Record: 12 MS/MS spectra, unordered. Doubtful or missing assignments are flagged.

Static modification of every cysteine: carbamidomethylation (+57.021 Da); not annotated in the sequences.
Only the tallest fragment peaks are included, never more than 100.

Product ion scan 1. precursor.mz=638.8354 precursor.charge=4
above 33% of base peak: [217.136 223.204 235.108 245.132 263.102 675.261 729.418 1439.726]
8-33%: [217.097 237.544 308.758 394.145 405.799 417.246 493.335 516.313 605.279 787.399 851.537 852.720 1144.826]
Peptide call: FDMIVTVSAHTLEELHNVVIER (0.60)
Peak labels: {"a2": 235.108, "b2": 263.102, "b3": 394.145, "y3": 417.246, "y4": 516.313, "y6": 729.418}

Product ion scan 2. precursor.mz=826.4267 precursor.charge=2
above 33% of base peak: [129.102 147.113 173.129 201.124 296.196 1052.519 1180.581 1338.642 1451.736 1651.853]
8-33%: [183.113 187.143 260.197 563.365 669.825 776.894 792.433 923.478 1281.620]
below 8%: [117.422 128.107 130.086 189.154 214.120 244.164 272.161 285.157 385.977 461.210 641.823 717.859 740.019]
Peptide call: VTIGTQEMNDRFLK (0.99)
Peak labels: {"y1-H2O": 129.102, "y1-NH3": 130.086, "y1": 147.113, "a2": 173.129, "b2-H2O": 183.113, "b2": 201.124, "y2": 260.197, "internal TIG": 272.161, "b3-H2O": 296.196, "y4": 563.365, "y11^2": 669.825, "y12-NH3^2": 717.859, "y13^2": 776.894, "y6": 792.433, "y7": 923.478, "y8": 1052.519, "y9": 1180.581, "y10": 1281.620, "y11": 1338.642, "y12": 1451.736, "precursor": 1651.853}

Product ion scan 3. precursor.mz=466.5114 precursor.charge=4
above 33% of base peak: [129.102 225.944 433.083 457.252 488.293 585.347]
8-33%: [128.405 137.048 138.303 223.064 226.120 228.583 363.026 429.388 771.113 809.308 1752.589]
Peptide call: KEIGWHDVLLSPQGRK (0.60)
Peak labels: {"y1-H2O": 129.102, "y4": 488.293, "y5": 585.347}

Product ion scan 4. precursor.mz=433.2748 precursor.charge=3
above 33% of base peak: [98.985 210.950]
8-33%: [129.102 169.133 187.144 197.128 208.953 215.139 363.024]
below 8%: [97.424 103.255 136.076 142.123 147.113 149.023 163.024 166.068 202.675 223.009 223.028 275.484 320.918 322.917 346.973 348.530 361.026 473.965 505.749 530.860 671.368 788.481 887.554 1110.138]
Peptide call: ITPVVDLKTALK (0.90)
Peak labels: {"y1-H2O": 129.102, "y1": 147.113, "a2": 187.144, "b2-H2O": 197.128, "b2": 215.139, "y7": 788.481, "y8": 887.554}

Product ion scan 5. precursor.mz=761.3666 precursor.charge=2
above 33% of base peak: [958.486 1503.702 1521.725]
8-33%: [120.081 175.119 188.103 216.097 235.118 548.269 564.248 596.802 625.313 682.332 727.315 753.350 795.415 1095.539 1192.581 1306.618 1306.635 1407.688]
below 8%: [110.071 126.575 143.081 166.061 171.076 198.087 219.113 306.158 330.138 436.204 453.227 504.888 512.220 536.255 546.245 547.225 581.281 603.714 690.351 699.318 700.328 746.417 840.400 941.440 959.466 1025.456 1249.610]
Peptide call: NTGGPHYLTQFMR (0.99)
Peak labels: {"immonium H": 110.071, "immonium F": 120.081, "y1": 175.119, "a2": 188.103, "b2-H2O": 198.087, "b2": 216.097, "internal PH": 235.118, "y2": 306.158, "b4": 330.138, "y3-NH3": 436.204, "y3": 453.227, "a6": 536.255, "b6-H2O": 546.245, "b6-NH3": 547.225, "y8^2": 548.269, "b6": 564.248, "y4": 581.281, "y9^2": 596.802, "y10^2": 625.313, "y5": 682.332, "a7": 699.318, "b7": 727.315, "y6": 795.415, "b8": 840.400, "b9": 941.440, "y7": 958.486, "y8": 1095.539, "y9": 1192.581, "y10": 1249.610, "y11": 1306.635, "y12": 1407.688, "precursor": 1521.725}

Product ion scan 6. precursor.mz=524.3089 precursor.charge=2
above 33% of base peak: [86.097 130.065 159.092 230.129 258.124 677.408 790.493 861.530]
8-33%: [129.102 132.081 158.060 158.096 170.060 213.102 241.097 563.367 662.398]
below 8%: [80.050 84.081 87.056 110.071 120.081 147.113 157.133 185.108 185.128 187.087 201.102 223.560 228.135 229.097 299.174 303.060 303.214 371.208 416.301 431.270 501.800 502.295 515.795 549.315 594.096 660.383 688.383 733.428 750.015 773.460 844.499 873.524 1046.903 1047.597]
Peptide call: WALNFIRK (0.99)
Peak labels: {"immonium K-NH3": 84.081, "immonium L/I": 86.097, "immonium N": 87.056, "immonium F": 120.081, "y1-H2O": 129.102, "y1": 147.113, "internal AL-CO": 157.133, "immonium W": 159.092, "internal AL": 185.128, "internal LN": 228.135, "a2": 230.129, "b2": 258.124, "internal ALN": 299.174, "y2": 303.214, "b3": 371.208, "y3": 416.301, "y7^2": 431.270, "precursor-NH3^2": 515.795, "y4": 563.367, "y5-NH3": 660.383, "y5": 677.408, "y6-NH3": 773.460, "y6": 790.493, "y7-NH3": 844.499, "y7": 861.530}

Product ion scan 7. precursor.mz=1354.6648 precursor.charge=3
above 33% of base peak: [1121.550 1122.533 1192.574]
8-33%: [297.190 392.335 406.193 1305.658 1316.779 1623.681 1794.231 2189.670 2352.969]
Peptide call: ELYIGEEYNTNSLEIAKGGVESFAAALAPDTCVQFVR (0.60)
Peak labels: {"b3": 406.193, "y9": 1121.550, "y10": 1192.574, "y11": 1305.658}

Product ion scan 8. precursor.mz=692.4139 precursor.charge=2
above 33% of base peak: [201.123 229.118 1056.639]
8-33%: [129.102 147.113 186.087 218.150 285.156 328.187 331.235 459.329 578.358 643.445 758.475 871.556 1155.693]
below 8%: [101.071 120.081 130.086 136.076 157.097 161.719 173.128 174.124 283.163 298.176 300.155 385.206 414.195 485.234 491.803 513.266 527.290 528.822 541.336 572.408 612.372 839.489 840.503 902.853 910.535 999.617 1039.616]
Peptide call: DLVGQIDAIKIAK (0.99)
Peak labels: {"immonium Q": 101.071, "y1-H2O": 129.102, "y1-NH3": 130.086, "y1": 147.113, "internal VG": 157.097, "internal GQ": 186.087, "a2": 201.123, "y2": 218.150, "b2": 229.118, "internal VGQ": 285.156, "internal IDA": 300.155, "b3": 328.187, "y3": 331.235, "b4": 385.206, "internal GQID": 414.195, "y4": 459.329, "y9-NH3^2": 491.803, "b5": 513.266, "y10^2": 528.822, "y5": 572.408, "y11^2": 578.358, "y6": 643.445, "y7": 758.475, "y8": 871.556, "y9": 999.617, "y10-NH3": 1039.616, "y10": 1056.639, "y11": 1155.693}

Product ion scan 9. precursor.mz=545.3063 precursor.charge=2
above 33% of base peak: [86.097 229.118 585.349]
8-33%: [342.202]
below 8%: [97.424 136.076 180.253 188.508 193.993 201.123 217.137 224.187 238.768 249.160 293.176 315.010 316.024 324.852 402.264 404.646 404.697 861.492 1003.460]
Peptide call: IDLYPGQRK (0.90)
Peak labels: {"immonium L/I": 86.097, "immonium Y": 136.076, "a2": 201.123, "b2": 229.118, "y5^2": 293.176, "b3": 342.202, "y5": 585.349, "y7": 861.492}

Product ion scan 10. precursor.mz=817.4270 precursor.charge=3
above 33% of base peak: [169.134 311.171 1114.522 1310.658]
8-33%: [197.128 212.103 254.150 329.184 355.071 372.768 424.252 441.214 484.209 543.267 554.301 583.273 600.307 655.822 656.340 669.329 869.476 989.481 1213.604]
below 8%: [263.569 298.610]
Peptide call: GVTENVIVGATVPVGTGMVDLYMK (0.90)
Peak labels: {"internal VP-CO": 169.134, "internal VP": 197.128, "internal PVG": 254.150, "internal VGAT": 329.184, "y3": 441.214, "b5-NH3": 484.209, "y4": 554.301, "b6-NH3": 583.273, "b6": 600.307, "y12^2": 655.822, "y5": 669.329, "b9": 869.476, "y10": 1114.522, "y11": 1213.604, "y12": 1310.658}

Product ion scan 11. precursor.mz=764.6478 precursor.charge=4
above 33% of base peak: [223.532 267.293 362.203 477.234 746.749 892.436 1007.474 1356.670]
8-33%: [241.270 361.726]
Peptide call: GLGNQFLSIAAQSDALLHIVDASGSIDASGK (0.60)
Peak labels: {"y4": 362.203, "y5": 477.234, "y10": 892.436, "y11": 1007.474, "y14": 1356.670}

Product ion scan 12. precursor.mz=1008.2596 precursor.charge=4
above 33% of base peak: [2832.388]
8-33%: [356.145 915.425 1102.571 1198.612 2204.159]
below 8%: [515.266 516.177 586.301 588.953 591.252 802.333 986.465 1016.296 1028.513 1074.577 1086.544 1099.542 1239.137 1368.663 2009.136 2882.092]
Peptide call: LAGGIDCDLLAVPEESWGSALLYFTGNKEHNVELRR (0.60)
Peak labels: {"internal PEE": 356.145, "b8": 802.333, "b9": 915.425, "b10": 1028.513, "b11": 1099.542, "y19^2": 1102.571, "b12": 1198.612, "y21^2": 1239.137, "y19": 2204.159, "y24": 2832.388}

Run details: Organism of origin: Nitrososphaera viennensis EN76. The study examines how the soil ammonia-oxidizing archaeon Nitrososphaera viennensis responds to copper limitation induced by the chelator TETA. Transcriptomics compared copper-limited and copper-replete cultures. Proteomics covered only two copper-limited cultures harvested on day 13, with no control proteomes. Protease: trypsin. Instrument of acquisition: Q Exactive Plus. Peaks come from MaxQuant's processed lists, in which most multiply charged fragments are given as 1+.